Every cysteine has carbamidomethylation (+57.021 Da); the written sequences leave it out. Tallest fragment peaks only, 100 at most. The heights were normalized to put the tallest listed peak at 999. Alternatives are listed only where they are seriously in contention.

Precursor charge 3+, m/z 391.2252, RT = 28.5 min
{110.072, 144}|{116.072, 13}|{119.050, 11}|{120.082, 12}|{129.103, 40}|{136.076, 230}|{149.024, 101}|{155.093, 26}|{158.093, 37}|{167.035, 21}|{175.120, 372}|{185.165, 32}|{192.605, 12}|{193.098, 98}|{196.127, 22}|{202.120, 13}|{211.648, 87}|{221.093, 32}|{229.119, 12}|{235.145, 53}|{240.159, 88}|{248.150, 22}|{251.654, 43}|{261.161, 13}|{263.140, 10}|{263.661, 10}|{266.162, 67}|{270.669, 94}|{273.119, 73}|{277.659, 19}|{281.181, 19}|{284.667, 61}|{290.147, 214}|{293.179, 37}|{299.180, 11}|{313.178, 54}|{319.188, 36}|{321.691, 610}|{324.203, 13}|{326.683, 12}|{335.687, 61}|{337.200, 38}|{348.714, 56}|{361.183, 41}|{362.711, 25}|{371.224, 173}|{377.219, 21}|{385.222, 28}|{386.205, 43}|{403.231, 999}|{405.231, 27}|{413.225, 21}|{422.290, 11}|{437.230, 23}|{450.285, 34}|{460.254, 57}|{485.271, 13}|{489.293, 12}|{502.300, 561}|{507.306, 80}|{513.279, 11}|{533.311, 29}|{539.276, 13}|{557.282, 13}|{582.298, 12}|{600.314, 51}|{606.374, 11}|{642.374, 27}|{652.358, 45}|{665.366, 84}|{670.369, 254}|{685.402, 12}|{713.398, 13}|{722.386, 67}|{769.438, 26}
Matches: {"HKALGYVLDR": "almost certain"}
PTMs: none
Theoretical neutral mass: 1170.6509 Da
Protein: Inositol polyphosphate-5-phosphatase A (INPP5A, Q14642)
Taxon: Homo sapiens
Residues the ladder does not order: H1-K2
Fragment annotation: 110.072 Imm-H, 136.076 Imm-Y, 158.093 y1-17, 175.120 y1, 193.098 int(GY-28), 202.120 y3(2+), 221.093 int(GY), 229.119 int(LD), 235.145 int(YV-28), 248.150 b2-18, 251.654 y4(2+), 263.140 int(YV), 266.162 b2, 273.119 y2-17, 290.147 y2, 319.188 b3-18, 326.683 b6-18(2+), 335.687 b6(2+), 337.200 b3, 385.222 b7(2+), 386.205 y3-17, 403.231 y3, 422.290 a4, 450.285 b4, 485.271 y4-17, 489.293 b5-18, 502.300 y4, 507.306 b5, 642.374 a6, 652.358 b6-18, 665.366 y5, 670.369 b6, 722.386 y6, 769.438 b7

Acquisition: Derived from Homo sapiens. The peptides result from digestion with trypsin. The data were collected using HCD fragmentation.